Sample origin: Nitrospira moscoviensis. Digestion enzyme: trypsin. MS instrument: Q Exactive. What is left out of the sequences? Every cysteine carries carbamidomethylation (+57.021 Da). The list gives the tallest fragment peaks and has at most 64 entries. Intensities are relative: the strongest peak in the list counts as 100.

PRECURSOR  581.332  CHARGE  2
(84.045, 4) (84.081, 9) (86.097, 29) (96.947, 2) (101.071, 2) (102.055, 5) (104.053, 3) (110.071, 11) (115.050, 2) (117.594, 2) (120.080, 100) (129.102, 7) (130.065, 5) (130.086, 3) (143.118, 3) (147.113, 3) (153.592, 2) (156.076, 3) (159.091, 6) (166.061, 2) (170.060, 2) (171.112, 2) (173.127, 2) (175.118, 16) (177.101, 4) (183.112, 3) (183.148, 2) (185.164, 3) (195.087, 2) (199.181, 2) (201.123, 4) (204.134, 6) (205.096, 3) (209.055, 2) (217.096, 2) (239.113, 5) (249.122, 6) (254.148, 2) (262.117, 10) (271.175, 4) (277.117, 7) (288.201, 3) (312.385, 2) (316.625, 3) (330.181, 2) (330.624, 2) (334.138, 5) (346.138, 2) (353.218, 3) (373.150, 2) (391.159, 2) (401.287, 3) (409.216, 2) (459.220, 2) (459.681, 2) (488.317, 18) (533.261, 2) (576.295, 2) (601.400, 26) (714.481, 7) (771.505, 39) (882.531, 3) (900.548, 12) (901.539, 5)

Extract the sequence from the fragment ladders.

Charge 2+ and m/z 581.332 put the neutral mass of the precursor at 1160.649 Da.

y ladder (C-terminus first), start = water + proton (19.018):
y1 175.118: +156.100 = R
y2 288.201: +113.083 = L/I
y3 401.287: +113.086 = L/I
y4 488.317: +87.030 = S
y5 601.400: +113.083 = L/I
y6 714.481: +113.081 = L/I
y7 771.505: +57.024 = G
y8 900.548: +129.043 = E
Remaining mass between the last y ion and MH+: 261.11 = a gap that may be F + N (this step gives no order)

b ions, from the N-terminus, starting at a proton (1.007):
b? 115.050: +114.043 = perhaps N, or G + G
b? 262.117: +147.067 = F
b? 391.159: +129.042 = E

The steps fix [114.043]FEGLLSLLR, where a mass stands for residues that they leave open. L is written for L/I.

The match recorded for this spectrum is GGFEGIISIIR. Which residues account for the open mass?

114.043 Da is GG, whose residues add up to 114.043.
The whole peptide comes to 1160.655 Da, against 1160.649 measured.

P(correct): 0.99
Matched peaks: 84.05 (E-H2O immonium); 86.10 (L/I immonium); 102.06 (E immonium); 115.05 (b_2); 120.08 (F immonium); 143.12 (int. GI-CO); 171.11 (int. GI); 173.13 (int. IS-CO); 175.12 (y_1); 177.10 (int. GF-CO); 183.11 (int. IS-H2O); 201.12 (int. IS); 205.10 (int. GF); 249.12 (int. FE-CO); 262.12 (b_3); 271.18 (y_2-NH3); 277.12 (int. FE); 288.20 (y_2); 334.14 (int. GFE); 373.15 (b_4-H2O); 391.16 (b_4); 401.29 (y_3); 488.32 (y_4); 601.40 (y_5); 714.48 (y_6); 771.51 (y_7); 882.53 (y_8-H2O); 900.55 (y_8)